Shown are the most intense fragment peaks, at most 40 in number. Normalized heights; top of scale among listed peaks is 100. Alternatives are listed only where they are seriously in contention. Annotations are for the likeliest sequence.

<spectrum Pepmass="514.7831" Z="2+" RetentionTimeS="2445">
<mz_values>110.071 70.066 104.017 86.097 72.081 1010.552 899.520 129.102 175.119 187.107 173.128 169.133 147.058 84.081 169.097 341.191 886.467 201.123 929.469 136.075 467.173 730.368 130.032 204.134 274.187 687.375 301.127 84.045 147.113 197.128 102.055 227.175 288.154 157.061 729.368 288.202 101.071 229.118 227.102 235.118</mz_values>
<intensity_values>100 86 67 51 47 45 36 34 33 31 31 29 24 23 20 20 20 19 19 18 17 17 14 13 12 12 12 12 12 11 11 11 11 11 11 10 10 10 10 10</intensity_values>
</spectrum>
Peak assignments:
immonium K-NH3	84.081
immonium L/I	86.097
immonium H	110.071
y1-H2O	129.102
a1	147.058
y1	147.113
y2-NH3	187.107
y2	204.134
internal SSI	288.154
y3	341.191
Likeliest peptide: C(pam)SSILLHGK (strong, 90%)
Modifications: propionamide on C1; Share of listed intensity explained: 32%; Cleavages seen: 3 of 8; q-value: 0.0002; From protein: Sodium/potassium-transporting ATPase subunit alpha-1 (ATP1A1, P05023); Precursor neutral mass: 1027.552 Da

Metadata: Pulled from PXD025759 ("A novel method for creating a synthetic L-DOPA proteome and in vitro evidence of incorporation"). Origin (species): Homo sapiens. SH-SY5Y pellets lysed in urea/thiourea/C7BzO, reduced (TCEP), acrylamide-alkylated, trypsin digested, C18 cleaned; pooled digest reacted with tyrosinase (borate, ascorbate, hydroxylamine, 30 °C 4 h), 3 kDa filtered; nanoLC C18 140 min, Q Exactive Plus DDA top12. Sample conditions: strain: SH-SY5Y; material: cell lysate tryptic digest (pooled, untreated cells); treatment: none (unconverted control digest); dose: none. Peptides were generated by digestion with trypsin.